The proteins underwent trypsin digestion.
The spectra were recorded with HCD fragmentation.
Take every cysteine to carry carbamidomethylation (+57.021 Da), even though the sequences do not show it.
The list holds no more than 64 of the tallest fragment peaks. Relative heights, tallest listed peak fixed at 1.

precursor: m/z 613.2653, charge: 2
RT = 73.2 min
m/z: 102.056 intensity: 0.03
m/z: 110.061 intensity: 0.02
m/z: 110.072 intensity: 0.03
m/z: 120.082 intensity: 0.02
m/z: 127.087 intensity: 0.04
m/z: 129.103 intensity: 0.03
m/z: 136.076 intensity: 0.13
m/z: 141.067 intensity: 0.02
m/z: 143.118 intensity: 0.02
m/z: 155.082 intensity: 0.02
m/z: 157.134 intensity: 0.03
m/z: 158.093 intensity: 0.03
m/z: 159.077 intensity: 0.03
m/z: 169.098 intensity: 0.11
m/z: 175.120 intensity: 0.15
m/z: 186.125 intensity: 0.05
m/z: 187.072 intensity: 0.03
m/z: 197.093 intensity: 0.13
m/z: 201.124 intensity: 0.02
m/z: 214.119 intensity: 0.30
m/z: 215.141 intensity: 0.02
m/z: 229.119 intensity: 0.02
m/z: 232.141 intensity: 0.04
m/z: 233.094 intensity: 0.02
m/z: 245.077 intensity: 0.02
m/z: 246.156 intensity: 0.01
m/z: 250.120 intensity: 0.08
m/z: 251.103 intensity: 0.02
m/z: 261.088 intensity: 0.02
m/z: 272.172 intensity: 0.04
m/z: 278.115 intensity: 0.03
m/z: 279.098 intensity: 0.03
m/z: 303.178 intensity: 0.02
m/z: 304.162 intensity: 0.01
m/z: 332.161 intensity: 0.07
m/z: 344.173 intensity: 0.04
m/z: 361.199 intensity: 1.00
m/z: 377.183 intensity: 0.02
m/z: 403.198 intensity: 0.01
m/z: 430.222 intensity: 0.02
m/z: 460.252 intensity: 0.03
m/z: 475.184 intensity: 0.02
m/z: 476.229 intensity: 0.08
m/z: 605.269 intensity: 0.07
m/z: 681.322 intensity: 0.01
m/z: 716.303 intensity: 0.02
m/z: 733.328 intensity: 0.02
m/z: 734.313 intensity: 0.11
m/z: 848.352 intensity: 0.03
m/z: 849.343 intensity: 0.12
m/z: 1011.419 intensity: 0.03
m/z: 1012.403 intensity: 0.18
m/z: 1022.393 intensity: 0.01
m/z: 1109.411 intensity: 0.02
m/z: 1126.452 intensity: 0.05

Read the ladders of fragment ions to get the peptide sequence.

Since the precursor at m/z 613.2653 has charge 2+, its neutral mass is 1224.516 Da.

The y ladder begins at 19.018 (water plus a proton) and is read from the C-terminus:
y1 175.120: +156.102 = R
y2 361.199: +186.079 = W
y3 476.229: +115.030 = tentatively D
y4 605.269: +129.040 = E
y5 734.313: +129.044 = E
y6 849.343: +115.030 = D
y7 1012.403: +163.060 = Y
y8 1126.452: +114.049 = N
MH+ minus the last y ion: 99.07 = V

b ions read from the N-terminal end; the starting point is a proton (1.007):
b2 214.119: +213.112 = a gap that could be G + R, or N + V
b3 377.183: +163.064 = Y

Combined: VNYDEE(115.030 Da)WR. These steps give only the mass of each gap.

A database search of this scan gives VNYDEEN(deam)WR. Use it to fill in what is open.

- N(deam): calculated 115.027, observed 115.030
The whole peptide comes to 1224.505 Da, against 1224.516 measured.

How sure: confident
Matched peaks: imm(E) at 102.056 | imm(Y) at 136.076 | y1-NH3 at 158.093 | y1 at 175.120 | a2 at 186.125 | b2-NH3 at 197.093 | b2 at 214.119 | int(DE) at 245.077 | int(NY-CO) at 250.120 | int(YD-CO) at 251.103 | int(NY) at 278.115 | int(YD) at 279.098 | y2-NH3 at 344.173 | y2 at 361.199 | b3 at 377.183 | b4-NH3 at 475.184 | y3 at 476.229 | y4 at 605.269 | y5-H2O at 716.303 | y5 at 734.313 | y6 at 849.343 | y7 at 1012.403 | y8 at 1126.452